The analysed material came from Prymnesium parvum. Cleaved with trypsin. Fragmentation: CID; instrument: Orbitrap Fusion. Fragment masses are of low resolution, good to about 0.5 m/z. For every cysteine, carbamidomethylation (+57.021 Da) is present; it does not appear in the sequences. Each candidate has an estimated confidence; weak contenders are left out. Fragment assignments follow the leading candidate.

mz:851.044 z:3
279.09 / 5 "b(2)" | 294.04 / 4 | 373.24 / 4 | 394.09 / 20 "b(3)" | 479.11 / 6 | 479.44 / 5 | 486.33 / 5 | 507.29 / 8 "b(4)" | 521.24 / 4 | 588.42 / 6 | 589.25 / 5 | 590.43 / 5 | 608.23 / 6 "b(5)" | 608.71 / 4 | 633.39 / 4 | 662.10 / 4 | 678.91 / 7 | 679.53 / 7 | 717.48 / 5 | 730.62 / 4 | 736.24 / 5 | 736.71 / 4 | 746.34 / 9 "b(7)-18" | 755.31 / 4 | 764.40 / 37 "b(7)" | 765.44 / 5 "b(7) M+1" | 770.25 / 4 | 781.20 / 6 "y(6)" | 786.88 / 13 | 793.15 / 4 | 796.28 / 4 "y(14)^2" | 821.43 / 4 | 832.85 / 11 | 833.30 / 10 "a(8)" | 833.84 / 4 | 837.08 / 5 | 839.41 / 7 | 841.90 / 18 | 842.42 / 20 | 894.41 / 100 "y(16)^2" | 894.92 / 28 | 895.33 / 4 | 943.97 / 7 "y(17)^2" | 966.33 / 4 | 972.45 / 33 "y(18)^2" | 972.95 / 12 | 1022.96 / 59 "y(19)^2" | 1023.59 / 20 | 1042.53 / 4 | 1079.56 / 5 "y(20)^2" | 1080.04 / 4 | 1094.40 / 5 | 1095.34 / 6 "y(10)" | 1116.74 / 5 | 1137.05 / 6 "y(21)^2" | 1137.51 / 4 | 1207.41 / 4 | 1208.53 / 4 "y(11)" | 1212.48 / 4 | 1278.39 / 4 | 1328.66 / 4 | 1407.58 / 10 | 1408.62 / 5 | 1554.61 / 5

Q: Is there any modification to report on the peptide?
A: Nope.

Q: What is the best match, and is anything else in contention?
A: YDDITGVPVMDHIGSVAGECMER
Assignment confidence: high

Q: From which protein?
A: UspA domain-containing protein (AB1Y20_006659, A0AB34IYE3), residues 174 to 196.

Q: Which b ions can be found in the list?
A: b2, b3, b4, b5 and b7.

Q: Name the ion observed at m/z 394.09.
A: What appears at m/z 394.09 is b(3), namely the first 3 residues (YDD), charge 1+.

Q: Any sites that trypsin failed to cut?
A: The peptide contains none.